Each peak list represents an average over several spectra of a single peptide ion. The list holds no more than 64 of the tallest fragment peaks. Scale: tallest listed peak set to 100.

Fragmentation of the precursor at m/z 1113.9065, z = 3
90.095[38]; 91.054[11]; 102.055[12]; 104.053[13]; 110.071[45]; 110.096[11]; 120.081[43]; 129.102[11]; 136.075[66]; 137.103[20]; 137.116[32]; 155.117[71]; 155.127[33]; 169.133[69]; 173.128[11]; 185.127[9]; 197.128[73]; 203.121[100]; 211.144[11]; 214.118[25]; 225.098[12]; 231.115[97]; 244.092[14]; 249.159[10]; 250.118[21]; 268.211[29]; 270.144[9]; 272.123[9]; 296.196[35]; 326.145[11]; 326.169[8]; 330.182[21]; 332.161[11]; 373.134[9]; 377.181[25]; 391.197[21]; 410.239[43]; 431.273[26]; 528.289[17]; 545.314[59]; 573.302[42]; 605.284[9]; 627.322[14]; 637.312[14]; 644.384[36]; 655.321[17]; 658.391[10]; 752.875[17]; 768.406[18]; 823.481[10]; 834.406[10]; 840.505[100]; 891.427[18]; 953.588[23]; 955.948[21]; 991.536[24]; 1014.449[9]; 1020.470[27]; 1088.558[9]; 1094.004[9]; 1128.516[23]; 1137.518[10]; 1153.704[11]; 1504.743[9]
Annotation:
imm E 102.055
imm M 104.053
imm H 110.071
imm F 120.081
imm Y 136.075
y1-H2O 137.116
y1 155.127
PV-CO internal 169.133
PV internal 197.128
a2 203.121
LP internal 211.144
VN internal 214.118
SH internal 225.098
b2 231.115
NE internal 244.092
y2 268.211
PVV internal 296.196
TSH internal 326.145
b3 330.182
MVT internal 332.161
NEE internal 373.134
VNY internal 377.181
NYL internal 391.197
PVVN internal 410.239
y3 431.273
y4-NH3 528.289
y4 545.314
PVVNY internal 573.302
a6 627.322
b6-H2O 637.312
y5 644.384
b6 655.321
b14^2 752.875
b7 768.406
y7-NH3 823.481
b15^2 834.406
y7 840.505
b16^2 891.427
y8 953.588
b17^2 955.948
b9 991.536
b18^2 1020.470
b19^2 1094.004
b20-H2O^2 1128.516
b20^2 1137.518
y10 1153.704
b14 1504.743
Rank 1: VMVTSHLGR[Label:13C(6)15N(4)]PTEGEYNEEFSLLPVVNYLK[Label:13C(6)15N(2)] [99%]
PTMs: a heavy SILAC label on R9 and a heavy SILAC label on K29
Calculated mass: 3338.6976 Da
Explained intensity: 84%
Cleavages seen: 19 of 28
From protein: Phosphoglycerate kinase (pgk, P0A799)
Protein positions: 54-82
Species: Escherichia coli
Order not shown by the fragments: V1-M2, T4-H6, G8-R9, P10-E14, P23-V24

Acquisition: In terms of species, the sample is from Escherichia coli. Fragmented by HCD.